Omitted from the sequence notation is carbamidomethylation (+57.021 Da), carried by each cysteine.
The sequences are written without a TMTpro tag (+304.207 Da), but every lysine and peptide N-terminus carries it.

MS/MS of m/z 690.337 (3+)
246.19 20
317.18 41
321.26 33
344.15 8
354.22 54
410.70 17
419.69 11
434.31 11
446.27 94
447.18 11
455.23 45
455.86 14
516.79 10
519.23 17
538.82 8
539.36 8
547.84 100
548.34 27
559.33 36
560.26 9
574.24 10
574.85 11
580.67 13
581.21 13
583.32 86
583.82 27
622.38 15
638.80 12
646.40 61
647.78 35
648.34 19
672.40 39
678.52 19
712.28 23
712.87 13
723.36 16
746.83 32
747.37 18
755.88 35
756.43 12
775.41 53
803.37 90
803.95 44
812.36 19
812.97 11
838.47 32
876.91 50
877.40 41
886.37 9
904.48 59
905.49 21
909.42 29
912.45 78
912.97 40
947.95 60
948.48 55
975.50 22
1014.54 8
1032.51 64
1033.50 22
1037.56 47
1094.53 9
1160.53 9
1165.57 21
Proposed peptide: ESTTDAQGAEESLEAAR (prob. 99%)
Modified residues: only the fixed ones
Molecular formula: C77[13C]7H138N22[15N]2O36
Calculated mass: 2067.9881 Da
Intensity explained: 69%
Bond coverage: 15 of 16
Taxon: Streptomyces formicae
Order not shown by the fragments: S2-T3
Assigned peaks: {"y2": 246.19, "y3": 317.18, "b1": 434.31, "y4": 446.27, "y4 isotope": 447.18, "y10++": 516.79, "b8-H2O++": 538.82, "b8++": 547.84, "y5": 559.33, "y5 isotope": 560.26, "y11++": 580.67, "b9++": 583.32, "b3": 622.38, "b10-H2O++": 638.80, "y6": 646.40, "b10++": 647.78, "b11++": 712.28, "b4": 723.36, "b12-H2O++": 746.83, "b12++": 755.88, "y7": 775.41, "b13-H2O++": 803.37, "b13++": 812.36, "b5": 838.47, "b14++": 876.91, "y8": 904.48, "y8 isotope": 905.49, "b6": 909.42, "b15++": 912.45, "b16++": 947.95, "y9": 975.50, "y10-H2O": 1014.54, "y10": 1032.51, "y10 isotope": 1033.50, "b7": 1037.56, "b8": 1094.53, "y11": 1160.53, "b9": 1165.57}

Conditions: The sample originates from Streptomyces formicae. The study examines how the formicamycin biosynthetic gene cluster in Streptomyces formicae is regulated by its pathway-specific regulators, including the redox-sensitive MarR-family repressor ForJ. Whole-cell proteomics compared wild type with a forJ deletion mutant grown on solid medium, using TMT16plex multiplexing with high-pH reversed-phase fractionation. Sample conditions: material: whole-cell biomass; medium: SFM agar; time: 5 days growth. Cleavage enzyme: trypsin. Spectra were acquired by CID fragmentation; the instrument was Orbitrap Eclipse. Low-resolution MS/MS; allow 0.5 m/z on fragment masses.